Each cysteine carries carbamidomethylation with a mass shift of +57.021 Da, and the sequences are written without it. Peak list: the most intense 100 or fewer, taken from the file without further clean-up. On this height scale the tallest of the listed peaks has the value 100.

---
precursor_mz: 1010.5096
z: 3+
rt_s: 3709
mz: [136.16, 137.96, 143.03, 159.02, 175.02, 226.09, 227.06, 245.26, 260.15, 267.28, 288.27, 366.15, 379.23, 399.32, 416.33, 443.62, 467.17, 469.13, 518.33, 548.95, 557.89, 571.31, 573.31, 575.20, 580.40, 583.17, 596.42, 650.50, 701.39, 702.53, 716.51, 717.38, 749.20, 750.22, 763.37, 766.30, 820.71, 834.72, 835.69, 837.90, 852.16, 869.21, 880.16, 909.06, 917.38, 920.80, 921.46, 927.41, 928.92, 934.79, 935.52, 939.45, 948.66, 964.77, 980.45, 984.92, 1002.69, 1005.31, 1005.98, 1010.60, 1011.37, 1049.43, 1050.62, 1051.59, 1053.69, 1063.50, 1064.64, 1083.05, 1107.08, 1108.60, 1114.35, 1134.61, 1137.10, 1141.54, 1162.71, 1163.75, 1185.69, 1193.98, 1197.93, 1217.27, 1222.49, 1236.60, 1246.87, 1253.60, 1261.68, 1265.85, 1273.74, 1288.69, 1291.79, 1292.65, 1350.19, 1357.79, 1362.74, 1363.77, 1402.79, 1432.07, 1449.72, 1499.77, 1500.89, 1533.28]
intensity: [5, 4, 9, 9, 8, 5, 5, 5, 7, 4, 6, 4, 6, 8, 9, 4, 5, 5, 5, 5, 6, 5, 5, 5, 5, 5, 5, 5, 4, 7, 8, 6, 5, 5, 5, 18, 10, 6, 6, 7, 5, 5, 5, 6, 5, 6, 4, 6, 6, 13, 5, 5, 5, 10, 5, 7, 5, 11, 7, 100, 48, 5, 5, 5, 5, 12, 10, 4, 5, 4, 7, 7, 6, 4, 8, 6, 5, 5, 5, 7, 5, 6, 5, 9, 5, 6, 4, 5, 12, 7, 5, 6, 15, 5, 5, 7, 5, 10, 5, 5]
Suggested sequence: SYWK(+14.02)ALGISPFHEHAEVVFTANDSGPR - 0.80
Measured neutral mass: 3028.507 Da
Peaks accounted for: 136.16 immonium Y | 159.02 immonium W | 175.02 y1 | 416.33 y4 | 650.50 b5 | 701.39 b12++ | 716.51 y7 | 763.37 b6 | 766.30 b13++ | 820.71 b7 | 834.72 b14++ | 927.41 y25+++ | 934.79 b16++ | 964.77 y9 | 1002.69 b9-H2O | 1049.43 y19++ | 1063.50 y10 | 1064.64 y10 13C | 1107.08 b19++ | 1162.71 y11 | 1163.75 y11 13C | 1273.74 y12-H2O | 1291.79 y12 | 1292.65 y12 13C | 1362.74 y13 | 1363.77 y13 13C | 1499.77 y14 | 1500.89 y14 13C

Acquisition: organism=Homo sapiens. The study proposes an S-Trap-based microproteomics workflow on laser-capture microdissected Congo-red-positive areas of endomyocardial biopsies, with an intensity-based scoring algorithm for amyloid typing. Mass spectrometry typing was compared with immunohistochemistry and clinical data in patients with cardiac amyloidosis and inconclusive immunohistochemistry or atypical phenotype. Sample conditions: material: endomyocardial biopsy, amyloid-rich microdissected area; clinical group: cardiac amyloidosis; extract: S-Trap tryptic digest. Digestion enzyme: trypsin. The peptide ions were fragmented by HCD; the mass spectrometer was Orbitrap Fusion. MS2 resolution: low (0.5 m/z tolerance).